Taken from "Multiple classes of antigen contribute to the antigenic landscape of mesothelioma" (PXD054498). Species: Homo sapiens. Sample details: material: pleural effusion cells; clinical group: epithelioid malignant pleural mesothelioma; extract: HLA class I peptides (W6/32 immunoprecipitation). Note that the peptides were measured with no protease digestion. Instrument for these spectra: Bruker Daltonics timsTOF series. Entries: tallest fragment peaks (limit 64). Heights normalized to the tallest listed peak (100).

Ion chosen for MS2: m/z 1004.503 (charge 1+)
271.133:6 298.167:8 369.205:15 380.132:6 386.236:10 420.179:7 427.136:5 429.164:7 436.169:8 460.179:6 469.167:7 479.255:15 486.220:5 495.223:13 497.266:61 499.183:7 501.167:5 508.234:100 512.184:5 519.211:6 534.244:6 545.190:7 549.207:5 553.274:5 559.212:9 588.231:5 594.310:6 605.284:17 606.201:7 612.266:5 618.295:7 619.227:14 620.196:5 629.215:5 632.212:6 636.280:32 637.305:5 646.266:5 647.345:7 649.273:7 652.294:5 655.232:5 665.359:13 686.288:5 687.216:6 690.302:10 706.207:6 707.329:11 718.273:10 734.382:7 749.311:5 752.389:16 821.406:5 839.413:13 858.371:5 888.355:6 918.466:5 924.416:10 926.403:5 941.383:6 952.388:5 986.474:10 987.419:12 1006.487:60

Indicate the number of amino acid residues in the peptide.
Residues: 10.

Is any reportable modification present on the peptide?
No, none to report.

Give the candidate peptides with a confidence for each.
SPIAQPASSF - 99%

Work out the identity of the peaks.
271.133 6 ?
298.167 8 b3
369.205 15 b4
380.132 6 ?
386.236 10 ?
420.179 7 ?
427.136 5 ?
429.164 7 ?
436.169 8 ?
460.179 6 ?
469.167 7 ?
479.255 15 b5-H2O
486.220 5 ?
495.223 13 ?
497.266 61 b5
499.183 7 ?
501.167 5 ?
508.234 100 y5
512.184 5 ?
519.211 6 ?
534.244 6 ?
545.190 7 ?
549.207 5 ?
553.274 5 ?
559.212 9 ?
588.231 5 ?
594.310 6 b6
605.284 17 ?
606.201 7 ?
612.266 5 ?
618.295 7 y6-H2O
619.227 14 ?
620.196 5 ?
629.215 5 ?
632.212 6 ?
636.280 32 y6
637.305 5 ?
646.266 5 ?
647.345 7 b7-H2O
649.273 7 ?
652.294 5 ?
655.232 5 ?
665.359 13 b7
686.288 5 ?
687.216 6 ?
690.302 10 y7-NH3
706.207 6 ?
707.329 11 y7
718.273 10 ?
734.382 7 b8-H2O
749.311 5 ?
752.389 16 b8
821.406 5 b9-H2O
839.413 13 b9
858.371 5 ?
888.355 6 ?
918.466 5 ?
924.416 10 ?
926.403 5 ?
941.383 6 ?
952.388 5 ?
986.474 10 prec-H2O
987.419 12 ?
1006.487 60 ?

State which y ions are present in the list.
y5, y6 and y7.

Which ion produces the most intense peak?
m/z 508.234: y5, the last 5 residues (PASSF), charge 1+.

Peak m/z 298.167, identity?
m/z 298.167 represents b3, namely the first 3 residues (SPI), charge 1+.

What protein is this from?
5'-3' exoribonuclease 1 (XRN1, Q8IZH2), residues 1657 to 1666.